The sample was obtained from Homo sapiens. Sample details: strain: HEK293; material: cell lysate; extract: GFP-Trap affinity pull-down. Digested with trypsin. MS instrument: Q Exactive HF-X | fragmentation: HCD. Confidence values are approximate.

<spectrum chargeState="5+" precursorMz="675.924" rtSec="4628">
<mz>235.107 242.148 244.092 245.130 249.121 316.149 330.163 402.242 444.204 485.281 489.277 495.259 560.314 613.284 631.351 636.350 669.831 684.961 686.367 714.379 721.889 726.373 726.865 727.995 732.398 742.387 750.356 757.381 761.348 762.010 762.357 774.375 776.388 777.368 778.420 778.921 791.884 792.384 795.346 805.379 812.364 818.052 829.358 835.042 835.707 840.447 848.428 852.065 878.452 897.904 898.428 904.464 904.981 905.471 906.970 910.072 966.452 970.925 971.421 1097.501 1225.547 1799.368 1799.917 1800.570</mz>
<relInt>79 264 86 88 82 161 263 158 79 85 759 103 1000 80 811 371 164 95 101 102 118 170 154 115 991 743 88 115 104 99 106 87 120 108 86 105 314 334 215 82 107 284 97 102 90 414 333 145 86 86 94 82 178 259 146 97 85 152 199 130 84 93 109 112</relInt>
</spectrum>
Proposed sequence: SDLQM[Oxidation]AVLSFEKDDDHNGHIDFITAASNLR 90%
Modified residues: oxidation on M5
Chemical formula: C144H223N41O51S
Calculated monoisotopic mass: 3374.5837 Da
Bonds covered: 9 of 29
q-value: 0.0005
Peak identities:
560.314,y(5)
732.398,y(7)
631.351,y(6)
489.277,y(4)
795.346,b(21)+++
316.149,b(3)
402.242,y(3)
761.348,b(7)
444.204,b(4)